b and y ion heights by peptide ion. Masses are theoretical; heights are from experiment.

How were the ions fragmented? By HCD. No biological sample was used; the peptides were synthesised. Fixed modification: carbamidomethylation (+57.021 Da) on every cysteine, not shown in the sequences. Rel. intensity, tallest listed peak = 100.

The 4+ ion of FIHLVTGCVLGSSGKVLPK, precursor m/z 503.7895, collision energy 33
147.113, 81.64 <y1+>
244.166, 99.95 <y2+>
261.160, 22.68 <b2+>
357.250, 13.10 <y3+>
364.737, 15.50 <y7++>
398.219, 83.40 <b3+>
408.253, 24.16 <y8++>
436.764, 94.29 <y9++>
493.306, 100.00 <y10++>
511.303, 67.33 <b4+>
514.273, 8.54 <b9++>
542.840, 23.17 <y11++>
610.371, 42.65 <b5+>
651.366, 11.41 <y13++>
711.419, 12.56 <b6+>
728.466, 12.93 <y7+>
751.424, 8.95 <y15++>
768.440, 29.86 <b7+>
815.499, 12.71 <y8+>
872.520, 71.97 <y9+>
928.471, 29.61 <b8+>
985.604, 9.78 <y10+>

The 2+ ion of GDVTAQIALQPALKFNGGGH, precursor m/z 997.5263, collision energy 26
156.077, 3.38 <y1+>
213.098, 0.80 <y2+>
327.141, 0.71 <y4+>
373.172, 1.27 <b4+>
444.209, 0.94 <b5+>
572.267, 2.08 <b6+>
588.253, 1.32 <y6+>
685.352, 2.67 <b7+>
716.347, 1.23 <y7+>
756.389, 2.64 <b8+>
775.926, 0.73 <y15++>
829.432, 1.32 <y8+>
861.968, 1.11 <y17++>
869.473, 2.16 <b9+>
911.502, 1.26 <y18++>
997.521, 100.00 <y10+>
1125.580, 2.69 <y11+>
1238.664, 3.17 <y12+>
1309.701, 5.81 <y13+>
1422.785, 1.26 <y14+>

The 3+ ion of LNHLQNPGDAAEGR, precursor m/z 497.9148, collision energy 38
175.119, 63.48 <y1+>
181.095, 14.39 <y3++>
232.140, 43.02 <y2+>
252.132, 13.61 <y5++>
361.183, 29.30 <y3+>
365.193, 55.13 <b3+>
386.683, 52.15 <y8++>
432.220, 57.62 <y4+>
478.277, 25.00 <b4+>
503.257, 100.00 <y5+>
606.336, 30.49 <b5+>
618.284, 73.93 <y6+>
675.306, 74.12 <y7+>
720.379, 35.77 <b6+>
772.358, 37.96 <y8+>

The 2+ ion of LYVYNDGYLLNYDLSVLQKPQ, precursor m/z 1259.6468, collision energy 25
244.129, 100.00 <y2+>
277.155, 36.33 <b2+>
372.224, 60.64 <y3+>
376.223, 34.38 <b3+>
500.283, 37.67 <y4+>
613.367, 82.67 <y5+>
653.329, 6.85 <b5+>
712.435, 19.53 <y6+>
768.356, 14.00 <b6+>
799.467, 39.43 <y7+>
825.378, 11.55 <b7+>
912.551, 23.05 <y8+>
988.441, 24.99 <b8+>
1027.578, 35.18 <y9+>
1072.039, 16.42 <y18++>
1101.525, 26.29 <b9+>
1121.573, 10.30 <y19++>
1190.642, 35.62 <y10+>
1214.609, 22.19 <b10+>
1304.684, 84.62 <y11+>
1328.652, 7.41 <b11+>
1417.769, 67.24 <y12+>
1491.715, 7.93 <b12+>
1530.853, 56.40 <y13+>
1606.742, 7.86 <b13+>
1693.916, 15.38 <y14+>
1750.937, 31.52 <y15+>
1865.964, 12.96 <y16+>
1905.927, 6.92 <b16+>
1980.007, 11.16 <y17+>

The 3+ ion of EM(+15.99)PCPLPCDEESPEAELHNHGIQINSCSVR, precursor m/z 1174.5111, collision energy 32
175.119, 24.00 <y1+>
277.085, 41.33 <b2+>
534.169, 11.33 <b4+>
722.325, 20.34 <y6+>
761.371, 22.46 <y13++>
917.952, 12.24 <y16++>
963.468, 21.23 <y8+>
1031.000, 29.10 <y18++>
1074.516, 38.11 <y19++>
1133.573, 34.99 <y10+>
1203.559, 15.64 <y21++>
1270.632, 26.78 <y11+>
1384.675, 29.47 <y12+>
1389.614, 100.00 <y24++>
1494.682, 27.22 <y26++>
1521.734, 17.14 <y13+>

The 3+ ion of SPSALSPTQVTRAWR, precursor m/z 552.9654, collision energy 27
175.119, 1.54 <y1+>
185.092, 19.49 <b2+>
272.124, 5.74 <b3+>
343.161, 8.83 <b4+>
456.245, 6.44 <b5+>
509.283, 0.57 <y8++>
543.277, 1.89 <b6+>
557.809, 38.75 <y9++>
601.325, 82.03 <y10++>
648.849, 1.29 <b13++>
657.867, 71.14 <y11++>
693.386, 38.67 <y12++>
736.902, 100.00 <y13++>
741.889, 1.76 <b14++>
785.428, 3.51 <y14++>